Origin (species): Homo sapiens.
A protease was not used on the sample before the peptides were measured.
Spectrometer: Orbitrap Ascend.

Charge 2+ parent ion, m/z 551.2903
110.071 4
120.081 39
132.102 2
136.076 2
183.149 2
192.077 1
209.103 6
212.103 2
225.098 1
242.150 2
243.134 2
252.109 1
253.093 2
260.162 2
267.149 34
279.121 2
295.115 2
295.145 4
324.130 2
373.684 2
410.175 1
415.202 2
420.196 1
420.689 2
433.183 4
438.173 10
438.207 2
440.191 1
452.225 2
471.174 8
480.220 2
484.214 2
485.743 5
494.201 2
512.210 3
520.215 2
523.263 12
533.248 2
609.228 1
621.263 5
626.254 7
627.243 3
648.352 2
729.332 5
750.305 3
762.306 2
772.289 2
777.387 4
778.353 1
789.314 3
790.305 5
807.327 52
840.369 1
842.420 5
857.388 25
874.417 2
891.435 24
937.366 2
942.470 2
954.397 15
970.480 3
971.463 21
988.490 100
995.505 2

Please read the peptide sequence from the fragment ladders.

A neutral mass of 1100.566 Da follows from the precursor at m/z 551.2903 with charge 2+.

From a start of water plus a proton (19.018), the y ions read from the C-terminal end:
y1 132.102: +113.084 = L/I
y2 260.162: +128.060 = Q
y? 648.352: +388.190 = a gap, left open
y? 777.387: +129.035 = E
y? 891.435: +114.048 = N
y? 988.490: +97.055 = P
MH+ exceeds the last y ion by 113.08, corresponding to L/I

b series (read from the N-terminus; start 1.007, a proton):
b? 842.420: +841.413 = a gap, left open
b? 970.480: +128.060 = Q
How far from the last b ion to MH+ minus water? 113.08 = L/I

So far the sequence reads LPNE<gap 388.190>QL, with masses in place of the unread parts. L is written for L/I.

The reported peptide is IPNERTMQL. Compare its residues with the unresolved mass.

RTM accounts for the 388.190 gap (calc. 388.189).
Its calculated mass is 1100.565 Da, and the precursor gives 1100.566.

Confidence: firm, 99%
Assignments:
ion	m/z
y(1)	132.102
y(2)	260.162
y(5)	648.352
y(6)	777.387
y(7)	891.435
y(8)	988.490
b(7)	842.420
b(8)	970.480
b(8)²⁺	485.743
y(2)-H2O	242.150
y(2)-NH3	243.134
y(7)-NH3	874.417
y(8)-NH3	971.463
a(2)	183.149
int PNERTM	729.332
Probable second peptide in the scan: FFGETSHNY, charge 2, m/z 551.24; its peaks: b(2) 295.145, y(3) 433.183, y(4) 520.215, y(5) 621.263, y(6) 750.305, y(7) 807.327, y(8) 954.397